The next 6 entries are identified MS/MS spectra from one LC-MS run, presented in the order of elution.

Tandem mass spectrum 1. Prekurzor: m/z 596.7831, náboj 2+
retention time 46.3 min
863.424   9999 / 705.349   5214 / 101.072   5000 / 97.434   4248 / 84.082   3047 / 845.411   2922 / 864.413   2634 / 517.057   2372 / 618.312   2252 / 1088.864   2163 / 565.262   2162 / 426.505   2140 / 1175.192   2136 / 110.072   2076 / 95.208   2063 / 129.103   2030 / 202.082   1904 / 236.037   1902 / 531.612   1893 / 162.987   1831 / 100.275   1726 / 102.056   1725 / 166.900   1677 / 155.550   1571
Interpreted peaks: imm(Q) (101.072), imm(E) (102.056), b2 (202.082), y6 (618.312), y7 (705.349), y9-H2O (845.411), y9 (863.424)
Best hit: NSQGTSAEGSVR
Estimated confidence: 90%
Other possibilities: none
Monoisotopic mass: 1191.5480 Da
From protein: Golgin subfamily A member 3 (Golga3, P55937)
Observed mass: 1191.552 Da

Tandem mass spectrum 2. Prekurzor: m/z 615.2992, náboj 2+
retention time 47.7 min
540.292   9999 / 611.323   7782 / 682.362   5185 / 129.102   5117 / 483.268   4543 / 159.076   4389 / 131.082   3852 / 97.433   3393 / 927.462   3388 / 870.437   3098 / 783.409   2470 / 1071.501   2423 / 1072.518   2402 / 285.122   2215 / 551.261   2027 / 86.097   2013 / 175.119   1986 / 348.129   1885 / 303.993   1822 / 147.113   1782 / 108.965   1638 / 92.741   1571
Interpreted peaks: a2 (131.082), b2 (159.076), y1 (175.119), b4-H2O (285.122), y5 (483.268), y6 (540.292), y7 (611.323), y8 (682.362), y9 (783.409), y10 (870.437), y11 (927.462), y13 (1071.501)
Best hit: SASGGSTAAGPGPGR
Estimated confidence: 99%
Other possibilities: none
Monoisotopic mass: 1228.5796 Da
Observed mass: 1228.584 Da

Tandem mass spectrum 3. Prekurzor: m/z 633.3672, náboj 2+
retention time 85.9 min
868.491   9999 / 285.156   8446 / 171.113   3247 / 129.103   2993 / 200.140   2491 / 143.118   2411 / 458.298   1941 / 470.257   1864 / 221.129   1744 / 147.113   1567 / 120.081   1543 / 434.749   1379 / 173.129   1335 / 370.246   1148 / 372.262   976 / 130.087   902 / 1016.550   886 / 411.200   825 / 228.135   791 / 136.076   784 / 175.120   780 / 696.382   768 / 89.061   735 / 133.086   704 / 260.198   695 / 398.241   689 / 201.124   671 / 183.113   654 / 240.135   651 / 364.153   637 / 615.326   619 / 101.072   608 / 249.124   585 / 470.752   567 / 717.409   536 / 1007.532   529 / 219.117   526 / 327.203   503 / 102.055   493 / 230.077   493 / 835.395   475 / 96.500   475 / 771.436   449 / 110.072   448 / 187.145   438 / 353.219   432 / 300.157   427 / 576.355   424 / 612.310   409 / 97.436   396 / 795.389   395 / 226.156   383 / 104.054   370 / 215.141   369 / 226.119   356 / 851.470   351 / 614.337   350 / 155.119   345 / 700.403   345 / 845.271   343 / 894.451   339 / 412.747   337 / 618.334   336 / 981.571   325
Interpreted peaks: imm(Q) (101.072), y1-H2O (129.103), y1-NH3 (130.087), a2 (143.118), y1 (147.113), b2 (171.113), int(IT-CO) (187.145), int(IN-CO) (200.140), int(IT) (215.141), int(QP) (226.119), int(IN) (228.135), b3 (285.156), a4 (370.246), b4 (398.241), int(PANQ) (411.200), y8^2+ (434.749), y4 (458.298), y6 (700.403), y7 (771.436), y8-NH3 (851.470), y8 (868.491), y9 (981.571)
Best hit: GINIPANQPITK
Estimated confidence: 98%
Other possibilities: none
Monoisotopic mass: 1264.7139 Da
From protein: Serine-protein kinase ATM (Atm, Q62388)
Observed mass: 1264.720 Da

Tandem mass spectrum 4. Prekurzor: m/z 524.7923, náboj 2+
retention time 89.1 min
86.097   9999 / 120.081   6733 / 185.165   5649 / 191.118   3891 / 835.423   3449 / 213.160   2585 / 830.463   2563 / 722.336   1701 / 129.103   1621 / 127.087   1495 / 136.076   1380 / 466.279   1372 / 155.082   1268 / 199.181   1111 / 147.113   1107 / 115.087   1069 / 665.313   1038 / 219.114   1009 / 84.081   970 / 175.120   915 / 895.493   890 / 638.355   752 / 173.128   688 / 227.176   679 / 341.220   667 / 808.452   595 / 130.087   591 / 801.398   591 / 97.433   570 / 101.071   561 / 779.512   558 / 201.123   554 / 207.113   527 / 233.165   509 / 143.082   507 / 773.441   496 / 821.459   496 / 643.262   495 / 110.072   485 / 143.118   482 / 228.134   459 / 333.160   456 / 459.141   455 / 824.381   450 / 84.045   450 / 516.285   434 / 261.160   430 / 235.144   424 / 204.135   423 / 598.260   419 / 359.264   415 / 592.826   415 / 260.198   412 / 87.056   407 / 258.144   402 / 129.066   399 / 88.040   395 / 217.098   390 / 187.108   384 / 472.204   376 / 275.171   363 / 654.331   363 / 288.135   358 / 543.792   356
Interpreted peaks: imm(E-H2O) (84.045), imm(K-NH3) (84.081), imm(L/I) (86.097), imm(F) (120.081), y1-H2O (129.103), y1-NH3 (130.087), y1 (147.113), a2 (191.118), b2 (219.114), y2 (260.198), b4 (333.160), y3 (359.264), y7 (773.441), y8 (830.463)
Best hit: AFGGEEVVLK
Estimated confidence: 90%
Other possibilities: none
Monoisotopic mass: 1047.5601 Da
From protein: Zinc finger protein 318 (Znf318, Q99PP2)
Observed mass: 1047.570 Da

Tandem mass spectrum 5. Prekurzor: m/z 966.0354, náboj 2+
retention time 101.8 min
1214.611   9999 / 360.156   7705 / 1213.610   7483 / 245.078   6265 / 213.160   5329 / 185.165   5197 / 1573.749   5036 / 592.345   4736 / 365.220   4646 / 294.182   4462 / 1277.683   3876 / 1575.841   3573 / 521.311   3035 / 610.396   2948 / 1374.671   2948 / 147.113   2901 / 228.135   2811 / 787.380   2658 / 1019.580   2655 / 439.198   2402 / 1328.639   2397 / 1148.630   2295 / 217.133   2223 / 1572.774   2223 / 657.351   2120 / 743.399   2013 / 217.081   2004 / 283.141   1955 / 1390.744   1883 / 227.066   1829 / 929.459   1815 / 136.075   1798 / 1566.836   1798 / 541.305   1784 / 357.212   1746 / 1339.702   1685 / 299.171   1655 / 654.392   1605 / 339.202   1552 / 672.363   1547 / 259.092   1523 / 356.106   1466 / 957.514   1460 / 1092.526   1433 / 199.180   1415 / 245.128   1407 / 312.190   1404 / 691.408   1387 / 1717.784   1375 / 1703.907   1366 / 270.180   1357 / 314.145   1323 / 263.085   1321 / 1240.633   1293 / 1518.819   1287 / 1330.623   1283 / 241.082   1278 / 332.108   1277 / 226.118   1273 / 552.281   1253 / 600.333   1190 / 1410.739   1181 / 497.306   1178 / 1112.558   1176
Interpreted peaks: y1 (147.113), int(VAG) (228.135), y2 (294.182), int(GGAL) (299.171), int(QGGA) (314.145), b3-NH3 (339.202), y3 (365.220), y5 (521.311), b6 (541.305), y6 (592.345), b7 (654.392), y7 (691.408), precursor-NH3^2+ (957.514), y10 (1019.580), y11 (1148.630), b12 (1240.633), y12 (1277.683), b13 (1339.702), y13 (1390.744), b14 (1410.739), y15 (1518.819), b16 (1566.836), y16 (1575.841), y17 (1703.907)
Best hit: KVQGGALEESQLVAGVAFK
Estimated confidence: 99%
Other possibilities: none
Monoisotopic mass: 1930.0524 Da
From protein: T-complex protein 1 subunit eta (Cct7, P80313)
Observed mass: 1930.056 Da

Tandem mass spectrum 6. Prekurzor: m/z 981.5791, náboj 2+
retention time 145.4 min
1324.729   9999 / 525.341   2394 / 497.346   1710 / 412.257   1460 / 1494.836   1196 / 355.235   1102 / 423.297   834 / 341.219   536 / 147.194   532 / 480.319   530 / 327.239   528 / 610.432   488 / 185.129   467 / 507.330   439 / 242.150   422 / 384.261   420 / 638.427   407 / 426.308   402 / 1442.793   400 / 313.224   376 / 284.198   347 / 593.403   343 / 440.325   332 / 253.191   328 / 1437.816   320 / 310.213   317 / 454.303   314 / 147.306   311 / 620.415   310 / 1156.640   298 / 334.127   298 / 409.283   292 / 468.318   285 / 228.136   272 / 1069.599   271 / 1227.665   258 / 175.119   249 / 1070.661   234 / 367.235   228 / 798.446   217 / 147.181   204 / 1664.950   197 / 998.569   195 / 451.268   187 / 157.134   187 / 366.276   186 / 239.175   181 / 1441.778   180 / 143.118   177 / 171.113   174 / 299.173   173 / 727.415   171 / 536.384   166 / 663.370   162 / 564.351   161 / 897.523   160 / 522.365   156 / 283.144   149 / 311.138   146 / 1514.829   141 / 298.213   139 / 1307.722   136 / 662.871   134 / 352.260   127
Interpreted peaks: int(LG-CO) (143.118), a2 (157.134), int(LG) (171.113), y1 (175.119), b2 (185.129), int(GLG) (228.136), int(ALG) (242.150), int(LGL) (284.198), b3 (298.213), a4 (327.239), int(LGLG) (341.219), b4 (355.235), a5 (440.325), y3 (451.268), b5 (468.318), a6 (497.346), b6-H2O (507.330), b6 (525.341), y4 (564.351), a7 (610.432), b7-H2O (620.415), b7 (638.427), y12^2+ (662.871), y12^2+ 13C (663.370), y5 (727.415), y6 (798.446), y7 (897.523), y8 (998.569), y9 (1069.599), y10 (1156.640), y11 (1227.665), y12 (1324.729), y13 (1437.816), y14 (1494.836), y16 (1664.950)
Best hit: IALGLGIPASATVAYILYR
Estimated confidence: 99%
Other possibilities: none
Monoisotopic mass: 1961.1350 Da
From protein: Tudor and KH domain-containing protein (Tdrkh, Q80VL1)
Observed mass: 1961.144 Da

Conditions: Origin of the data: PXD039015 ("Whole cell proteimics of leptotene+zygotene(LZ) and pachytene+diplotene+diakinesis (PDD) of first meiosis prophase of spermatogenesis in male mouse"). This one is from Mus musculus. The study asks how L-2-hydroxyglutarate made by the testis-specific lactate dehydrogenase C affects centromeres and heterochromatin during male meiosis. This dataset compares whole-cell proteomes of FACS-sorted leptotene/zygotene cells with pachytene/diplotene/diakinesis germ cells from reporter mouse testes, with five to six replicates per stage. Protease for the digest: trypsin. MS2 spectra: HCD, acquired on Q Exactive Plus.